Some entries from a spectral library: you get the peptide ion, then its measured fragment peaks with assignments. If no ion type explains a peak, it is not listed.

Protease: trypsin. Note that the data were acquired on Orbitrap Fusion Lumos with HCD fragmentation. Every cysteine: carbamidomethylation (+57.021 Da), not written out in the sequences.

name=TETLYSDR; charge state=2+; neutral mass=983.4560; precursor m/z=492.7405
Product m/z  Relative  assignment
102.055  336  immonium E
136.076  839  immonium Y
175.119  1290  y1
203.104  4531  a2
231.099  3635  b2
273.121  475  y2-NH3
314.138  645  b3-H2O
332.146  602  b3
360.154  698  y3-NH3
377.181  1812  y3
433.208  490  y7-H2O 2+
540.246  6416  y4
653.332  3618  y5
754.379  10000  y6
Chance of being right: 99%

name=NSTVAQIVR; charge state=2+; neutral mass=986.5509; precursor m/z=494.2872
Product m/z  Relative  assignment
174.089  1356  a2
175.120  2445  y1
183.113  656  internal TV-H2O
201.124  876  internal TV
202.084  1663  b2
274.189  973  y2
285.123  2015  b3-H2O
387.275  1156  y3
515.334  2517  y4
586.372  10000  y5
685.442  7812  y6
786.491  5283  y7
Chance of being right: 99%

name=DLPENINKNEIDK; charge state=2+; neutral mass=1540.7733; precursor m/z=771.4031
Product m/z  Relative  assignment
129.103  3508  y1-H2O
130.087  1318  y1-NH3
147.114  3305  y1
201.125  10000  a2
229.119  2201  b2
244.129  1198  y2-H2O
262.141  5844  y2
341.149  6432  internal PEN
375.226  1685  y3
454.232  2113  b8-NH3 2+
618.315  1861  y5
648.837  2040  y11-NH3 2+
657.349  3203  y11 2+
860.452  3544  y7
973.539  1283  y8
1087.593  1941  y9
1167.580  1353  b10
1216.636  1190  y10
Chance of being right: 99%

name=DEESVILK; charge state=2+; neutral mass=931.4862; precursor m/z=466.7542
Product m/z  Relative  assignment
129.103  1891  y1-H2O
130.087  1582  y1-NH3
147.114  3501  y1
185.167  4871  internal VI-CO
187.109  685  internal SV
199.182  939  internal IL-CO
213.162  2465  internal VI
217.084  10000  a2
227.177  590  internal IL
242.188  612  y2-H2O
245.079  3730  b2
260.199  4775  y2
298.143  1953  internal ESV-H2O
300.195  1589  internal SVI
316.153  2554  internal ESV
373.284  2903  y3
429.238  1437  internal ESVI
443.144  779  b4-H2O
472.353  957  y4
559.386  4036  y5
670.420  1437  y6-H2O
688.431  5776  y6
Chance of being right: 99%